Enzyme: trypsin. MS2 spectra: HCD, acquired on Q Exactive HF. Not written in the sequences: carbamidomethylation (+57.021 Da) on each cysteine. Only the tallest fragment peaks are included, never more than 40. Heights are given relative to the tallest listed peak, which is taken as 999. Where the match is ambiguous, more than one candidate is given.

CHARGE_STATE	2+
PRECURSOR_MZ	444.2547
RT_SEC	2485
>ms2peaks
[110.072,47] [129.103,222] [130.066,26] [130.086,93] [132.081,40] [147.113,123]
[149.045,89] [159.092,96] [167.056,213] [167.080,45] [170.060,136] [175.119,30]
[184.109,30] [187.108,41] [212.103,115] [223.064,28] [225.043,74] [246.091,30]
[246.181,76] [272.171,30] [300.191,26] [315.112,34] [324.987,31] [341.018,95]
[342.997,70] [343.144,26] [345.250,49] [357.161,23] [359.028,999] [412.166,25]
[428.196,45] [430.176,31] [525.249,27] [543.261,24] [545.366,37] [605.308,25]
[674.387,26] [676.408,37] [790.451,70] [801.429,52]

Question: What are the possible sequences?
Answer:
1. PNMSIVVK | very strong, 99%

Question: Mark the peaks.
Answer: y1-H2O 129.103, y1-NH3 130.086, y1 147.113, a2 184.109, b2 212.103, y2 246.181, internal-SIV 300.191, b3 343.144, y3 345.250, b4-H2O 412.166, b4 430.176, b5-H2O 525.249, b5 543.261, y5 545.366, y6 676.408, y7 790.451

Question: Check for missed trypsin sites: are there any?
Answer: No.

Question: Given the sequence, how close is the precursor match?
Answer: The calculated m/z is 444.2546, so the error is +0.3 ppm.

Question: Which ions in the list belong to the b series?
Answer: b2, b3, b4 and b5.

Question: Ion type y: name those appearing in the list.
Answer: y1, y2, y3, y5, y6 and y7.